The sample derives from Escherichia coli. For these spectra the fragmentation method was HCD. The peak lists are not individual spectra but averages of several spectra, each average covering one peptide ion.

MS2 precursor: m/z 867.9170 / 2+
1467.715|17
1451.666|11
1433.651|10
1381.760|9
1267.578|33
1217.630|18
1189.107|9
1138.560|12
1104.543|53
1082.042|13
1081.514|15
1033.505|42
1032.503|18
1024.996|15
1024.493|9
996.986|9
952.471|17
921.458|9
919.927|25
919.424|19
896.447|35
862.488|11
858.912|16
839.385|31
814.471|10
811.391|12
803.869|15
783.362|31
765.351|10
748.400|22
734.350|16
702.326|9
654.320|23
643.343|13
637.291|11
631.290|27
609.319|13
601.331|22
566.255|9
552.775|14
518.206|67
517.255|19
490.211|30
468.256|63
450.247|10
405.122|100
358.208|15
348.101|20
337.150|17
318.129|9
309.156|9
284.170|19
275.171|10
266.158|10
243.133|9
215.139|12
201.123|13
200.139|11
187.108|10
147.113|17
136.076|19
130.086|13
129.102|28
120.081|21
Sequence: C[Pyro-carbamidomethyl]GFGLIAHIEGEPSHK
Estimated confidence: confident, 99%
Calculated mass: 1733.8195 Da
Share of listed intensity explained: 69%
Protein: Glutamate synthase [NADPH] large chain (gltB, P09831)
Taxon: Escherichia coli
Peak assignments:
120.081,Imm-F
129.102,y1-18
130.086,y1-17
147.113,y1
215.139,IE-28 internal
243.133,IE internal
266.158,y2-18
284.170,y2
348.101,b3
405.122,b4
450.247,y4-18
468.256,y4
490.211,a5
517.255,y9(2+)
518.206,b5
552.775,y10(2+)
609.319,y11(2+)
631.290,b6
637.291,y6-17
654.320,y6
702.326,b7
765.351,y7-18
783.362,y7
811.391,a8
839.385,b8
858.912,prec-18(2+)
896.447,y8
952.471,b9
1033.505,y9
1081.514,b10
1104.543,y10
1217.630,y11
1267.578,b12
1433.651,b14-18
1451.666,b14